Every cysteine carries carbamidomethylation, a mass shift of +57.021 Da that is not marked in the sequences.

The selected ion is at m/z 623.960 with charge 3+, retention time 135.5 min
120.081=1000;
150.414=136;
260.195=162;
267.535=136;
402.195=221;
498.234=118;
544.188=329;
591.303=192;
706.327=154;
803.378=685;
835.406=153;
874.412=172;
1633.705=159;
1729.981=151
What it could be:
1. LDISMMTGFAPDTDDLK	good, 90%
Theoretical neutral mass: 1868.8536 Da
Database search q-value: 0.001
Source protein: Complement C3 (C3, P01024)
Organism: Homo sapiens
Specificity: one end was not made by the enzyme
Fragment matches: y2 (260.195), y5 (591.303), y6 (706.327), y7 (803.378), y7++ (402.195), y8 (874.412), internal PDTDD (544.188), Imm-F (120.081)

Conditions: Sampled organism(s): Homo sapiens. Digestion protease: trypsin. Instrument = LTQ Orbitrap Elite; fragmentation = HCD.